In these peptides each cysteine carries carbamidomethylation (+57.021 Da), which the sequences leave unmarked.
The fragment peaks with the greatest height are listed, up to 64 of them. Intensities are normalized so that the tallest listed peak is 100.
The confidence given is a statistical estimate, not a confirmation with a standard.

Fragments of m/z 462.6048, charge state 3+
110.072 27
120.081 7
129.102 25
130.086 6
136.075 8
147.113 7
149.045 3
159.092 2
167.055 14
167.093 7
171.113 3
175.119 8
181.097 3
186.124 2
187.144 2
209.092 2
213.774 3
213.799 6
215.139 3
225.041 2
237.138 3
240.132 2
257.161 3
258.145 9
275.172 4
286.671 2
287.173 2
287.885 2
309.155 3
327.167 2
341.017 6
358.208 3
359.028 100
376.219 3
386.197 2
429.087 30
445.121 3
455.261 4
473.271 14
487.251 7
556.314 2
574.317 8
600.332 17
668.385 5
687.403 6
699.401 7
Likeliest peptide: TGKAEIVLTPTQK
How sure: 99%
Mods: none
Formula: C61H108N16O20
Calculated monoisotopic mass: 1384.7926 Da
Precursor error: -0.0 ppm
Cleavages seen: 10 of 12
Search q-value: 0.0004
From protein: VWFD domain-containing protein (DPMN_085264, A0A9D3YFR2)
Protein positions: 13-25
Organism: Dreissena polymorpha
Precursor neutral mass: 1384.793 Da
Peak annotations:
110.072 27 none
120.081 7 none
129.102 25 y1-H2O
130.086 6 y1-NH3
136.075 8 none
147.113 7 y1
149.045 3 none
159.092 2 none
167.055 14 none
167.093 7 none
171.113 3 none
175.119 8 none
181.097 3 none
186.124 2 none
187.144 2 none
209.092 2 none
213.774 3 none
213.799 6 none
215.139 3 none
225.041 2 none
237.138 3 y4++
240.132 2 none
257.161 3 y2-H2O
258.145 9 y2-NH3
275.172 4 y2
286.671 2 none
287.173 2 b3
287.885 2 none
309.155 3 internal-PTQ-H2O
327.167 2 internal-PTQ
341.017 6 none
358.208 3 b4
359.028 100 none
376.219 3 y3
386.197 2 none
429.087 30 none
445.121 3 none
455.261 4 y4-H2O
473.271 14 y4
487.251 7 b5
556.314 2 b11++
574.317 8 y5
600.332 17 b6
668.385 5 none
687.403 6 y6
699.401 7 b7

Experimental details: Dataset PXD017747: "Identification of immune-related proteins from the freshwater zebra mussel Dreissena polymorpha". The origin of the sample is Dreissena polymorpha. The enzyme used for digestion was trypsin. Instrument = Q Exactive HF.